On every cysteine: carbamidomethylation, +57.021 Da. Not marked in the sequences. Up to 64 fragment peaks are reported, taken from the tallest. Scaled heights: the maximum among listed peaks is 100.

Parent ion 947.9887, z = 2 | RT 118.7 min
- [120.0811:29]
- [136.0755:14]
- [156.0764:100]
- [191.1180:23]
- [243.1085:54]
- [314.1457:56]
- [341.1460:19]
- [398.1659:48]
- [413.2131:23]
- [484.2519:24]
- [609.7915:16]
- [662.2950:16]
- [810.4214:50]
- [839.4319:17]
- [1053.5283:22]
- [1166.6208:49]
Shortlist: {"AFGPGADILQQAELAVASH": "90%"}
Calculated monoisotopic mass: 1893.9585 Da | Precursor error: +2.3 ppm | Backbone bonds with an ion: 8 of 18 | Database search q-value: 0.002 | Taxon: Stylophora pistillata | Observed mass: 1893.963 Da | Termini: one end was not made by the enzyme
Fragment assignments:
mz,ion
156.0764,y1 +H
243.1085,y2 +S
314.1457,y3 +A
413.2131,y4 +V
484.2519,y5 +A
1053.5283,y10
1166.6208,y11 +L
810.4214,y16^2
191.1180,a2
341.1460,internal PGAD
120.0811,Imm-F

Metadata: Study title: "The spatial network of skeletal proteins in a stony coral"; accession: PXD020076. Sample source (organism): Stylophora pistillata. Sample details: material: skeleton (cleaned skeletal powder); treatment: BS3 cross-linking; extract: EDTA-soluble skeletal organic matrix. Proteolytic enzyme: trypsin. The instrument used was Q Exactive HF.